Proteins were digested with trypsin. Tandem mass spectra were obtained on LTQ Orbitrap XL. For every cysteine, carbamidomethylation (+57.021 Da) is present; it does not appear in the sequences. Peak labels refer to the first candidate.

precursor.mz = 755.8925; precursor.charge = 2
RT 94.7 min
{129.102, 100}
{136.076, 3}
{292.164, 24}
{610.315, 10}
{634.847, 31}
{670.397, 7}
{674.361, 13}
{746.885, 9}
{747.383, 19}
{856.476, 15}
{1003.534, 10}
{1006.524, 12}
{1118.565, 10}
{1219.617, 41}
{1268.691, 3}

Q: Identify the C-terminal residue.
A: That is lysine (K).

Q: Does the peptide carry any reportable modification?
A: No, none.

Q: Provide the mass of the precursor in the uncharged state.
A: The value is 1509.770 Da, the product of (m/z − 1.00728) and 2.

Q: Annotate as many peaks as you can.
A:
ion	m/z
y(6)+	670.397
y(7)+	856.476
y(8)+	1003.534
y(9)+	1118.565
y(10)+	1219.617
y(10)++	610.315
y(11)++	674.361
b(2)+	292.164
y(1)-H2O+	129.102
prec-H2O++	746.885
prec-NH3++	747.383
immonium Y	136.076

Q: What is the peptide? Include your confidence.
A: YKTDFWNGRPVK
Confidence: 0.99
Other contenders: nothing close

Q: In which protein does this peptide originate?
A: Ribosomal protein uS12 methylthiotransferase RimO (rimO, Q88NL0), residues 206 to 217.

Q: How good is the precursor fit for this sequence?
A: Theory gives m/z 755.8937; the error is then -1.6 ppm.

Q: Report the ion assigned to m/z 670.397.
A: Identity of m/z 670.397: y(6)+ - the last 6 residues (NGRPVK), charge 1+.